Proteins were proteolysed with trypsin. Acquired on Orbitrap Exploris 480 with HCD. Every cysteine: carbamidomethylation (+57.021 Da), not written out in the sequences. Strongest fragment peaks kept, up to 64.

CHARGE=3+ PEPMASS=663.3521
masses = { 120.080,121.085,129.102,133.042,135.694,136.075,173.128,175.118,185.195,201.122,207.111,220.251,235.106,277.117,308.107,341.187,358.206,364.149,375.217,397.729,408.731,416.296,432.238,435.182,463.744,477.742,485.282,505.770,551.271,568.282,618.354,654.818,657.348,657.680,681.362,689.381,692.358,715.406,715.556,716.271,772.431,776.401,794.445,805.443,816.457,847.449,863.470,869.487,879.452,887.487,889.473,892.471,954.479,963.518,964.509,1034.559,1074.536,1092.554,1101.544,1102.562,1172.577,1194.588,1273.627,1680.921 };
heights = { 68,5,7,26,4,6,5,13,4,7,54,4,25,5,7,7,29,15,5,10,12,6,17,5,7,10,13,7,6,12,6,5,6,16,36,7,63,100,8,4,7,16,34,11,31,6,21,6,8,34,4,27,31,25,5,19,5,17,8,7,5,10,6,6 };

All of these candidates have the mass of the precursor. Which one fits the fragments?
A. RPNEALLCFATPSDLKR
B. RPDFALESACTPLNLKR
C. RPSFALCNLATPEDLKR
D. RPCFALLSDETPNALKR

Choice A (RPNEALLCFATPSDLKR).

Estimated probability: 99%
What each peak is:
- 175.118: y1
- 416.296: y3
- 618.354: y5
- 715.406: y6
- 358.206: y6++
- 816.457: y7
- 408.731: y7++
- 887.487: y8
- 1034.559: y9
- 1194.588: y10
- 568.282: b5
- 681.362: b6
- 341.187: b6++
- 794.445: b7
- 397.729: b7++
- 954.479: b8
- 477.742: b8++
- 1101.544: b9
- 551.271: b9++
- 1172.577: b10
- 1273.627: b11
- 869.487: y8-H2O
- 657.348: p-H2O+++
- 657.680: p-NH3+++
- 308.107: int. CF
- 120.080: imm(F)
- 133.042: imm(C(cam))
- 121.085: imm(F) 13C